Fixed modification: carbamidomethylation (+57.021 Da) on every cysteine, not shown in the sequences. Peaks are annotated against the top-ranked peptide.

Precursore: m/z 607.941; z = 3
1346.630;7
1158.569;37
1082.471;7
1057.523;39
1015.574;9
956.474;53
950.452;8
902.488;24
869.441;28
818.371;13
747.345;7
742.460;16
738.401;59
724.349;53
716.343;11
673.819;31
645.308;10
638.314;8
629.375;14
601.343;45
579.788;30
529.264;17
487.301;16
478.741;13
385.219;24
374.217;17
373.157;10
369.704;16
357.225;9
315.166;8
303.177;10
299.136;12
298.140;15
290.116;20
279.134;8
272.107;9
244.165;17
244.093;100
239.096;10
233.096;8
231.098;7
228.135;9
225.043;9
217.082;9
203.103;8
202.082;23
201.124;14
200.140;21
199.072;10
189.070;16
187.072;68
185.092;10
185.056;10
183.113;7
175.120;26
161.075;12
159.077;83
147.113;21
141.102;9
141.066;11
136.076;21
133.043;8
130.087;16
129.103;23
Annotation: 175.12 (y1), 303.18 (y2), 374.22 (y3), 487.30 (y4), 601.34 (y5), 738.40 (y6), 369.70 (y6^2+), 869.44 (y7), 956.47 (y8), 478.74 (y8^2+), 1057.52 (y9), 529.26 (y9^2+), 1158.57 (y10), 579.79 (y10^2+), 645.31 (y11^2+), 1346.63 (y12), 673.82 (y12^2+), 724.35 (y13^2+), 818.37 (y15^2+), 187.07 (b2), 244.09 (b3), 159.08 (a2), 161.08 (int. GM-CO), 185.09 (int. TT-H2O), 189.07 (int. GM), 200.14 (int. NL-CO), 203.10 (int. TT), 228.14 (int. NL), 233.10 (int. MT), 272.11 (int. GMT-H2O), 290.12 (int. GMT)
Candidate: DAGMTGMTTSMHNLAQR
Match confidence: confident
Mods: none
Calculated mass: 1820.7968 Da
Matched intensity: 68%
Cleavages seen: 15 of 16
Observed mass: 1820.801 Da
Residues the ladder does not order: D1-A2

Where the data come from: Protein digestion was performed with trypsin. Fragmented by HCD.